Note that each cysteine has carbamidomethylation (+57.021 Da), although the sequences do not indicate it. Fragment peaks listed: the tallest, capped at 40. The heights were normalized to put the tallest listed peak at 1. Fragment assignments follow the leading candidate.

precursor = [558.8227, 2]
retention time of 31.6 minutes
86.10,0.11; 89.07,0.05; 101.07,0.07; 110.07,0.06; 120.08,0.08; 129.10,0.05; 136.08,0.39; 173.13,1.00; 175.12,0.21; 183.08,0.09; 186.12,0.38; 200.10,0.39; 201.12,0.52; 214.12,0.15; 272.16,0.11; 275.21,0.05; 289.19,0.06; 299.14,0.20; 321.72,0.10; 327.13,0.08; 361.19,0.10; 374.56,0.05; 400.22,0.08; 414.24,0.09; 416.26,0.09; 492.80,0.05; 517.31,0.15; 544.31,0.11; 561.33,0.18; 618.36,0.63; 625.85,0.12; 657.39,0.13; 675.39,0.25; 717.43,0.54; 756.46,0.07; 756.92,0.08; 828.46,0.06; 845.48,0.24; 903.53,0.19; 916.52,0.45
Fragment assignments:
175.12,y1 +R
416.26,y4 +AVA
517.31,y5 +T
618.36,y6 +T
717.43,y7 +V
845.48,y8 +Q
916.52,y9 +A
201.12,b2 +SI
272.16,b3 +A
400.22,b4 +Q
828.46,y8-17
414.24,y8-18^2+
173.13,a2
200.10,int(AQ)
86.10,Imm-L/I
101.07,Imm-Q
Proposed peptides:
1. SIAQVTTAVAR 0.99
Mods: none
Chemical formula: C47H85N15O16
Calculated monoisotopic mass: 1115.6299 Da
Explained intensity: 61%
Species: Frankia alni
Order not fixed by the main ion series: S1-I2, A8-A10
Probable co-eluting peptide: NVFVIGPDKK, 2+, precursor 558.82. Ions: b2 214.12, y2 275.21, b3 361.19, y5 544.31, y6 657.39, y7 756.46, y8 903.53

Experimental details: Derived from Frankia alni ACN14a. Sample conditions: strain: ACN14a. Digestion enzyme: trypsin. Instrument: Q Exactive.